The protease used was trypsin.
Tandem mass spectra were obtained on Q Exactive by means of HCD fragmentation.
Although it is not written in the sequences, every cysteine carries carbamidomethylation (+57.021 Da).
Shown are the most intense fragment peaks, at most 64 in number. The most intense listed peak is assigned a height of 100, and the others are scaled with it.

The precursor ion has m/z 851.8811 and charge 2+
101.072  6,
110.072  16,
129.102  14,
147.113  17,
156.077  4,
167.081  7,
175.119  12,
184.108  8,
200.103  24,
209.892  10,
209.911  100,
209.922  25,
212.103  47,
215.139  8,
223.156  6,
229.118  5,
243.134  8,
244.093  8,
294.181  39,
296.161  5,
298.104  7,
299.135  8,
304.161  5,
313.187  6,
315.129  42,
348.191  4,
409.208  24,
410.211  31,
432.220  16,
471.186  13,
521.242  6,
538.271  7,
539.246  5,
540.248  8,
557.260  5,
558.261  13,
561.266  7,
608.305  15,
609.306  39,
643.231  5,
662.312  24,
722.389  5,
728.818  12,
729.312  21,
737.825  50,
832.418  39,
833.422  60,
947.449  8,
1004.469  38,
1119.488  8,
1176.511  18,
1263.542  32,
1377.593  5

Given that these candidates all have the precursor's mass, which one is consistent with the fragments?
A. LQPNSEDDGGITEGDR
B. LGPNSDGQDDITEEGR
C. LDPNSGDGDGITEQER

(C)
Matching the b and y ions to the spectrum gives 1 for A, 2 for B and 14 for C.

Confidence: confident
Ion assignments:
* 175.119 = y1
* 304.161 = y2
* 432.220 = y3
* 561.266 = y4
* 662.312 = y5
* 832.418 = y7
* 947.449 = y8
* 1004.469 = y9
* 1119.488 = y10
* 1176.511 = y11
* 1263.542 = y12
* 1377.593 = y13
* 737.825 = y14^2+
* 229.118 = b2
* 728.818 = y14-H2O^2+
* 729.312 = y14-NH3^2+
* 299.135 = int. PNS
* 471.186 = int. PNSGD
* 101.072 = immonium Q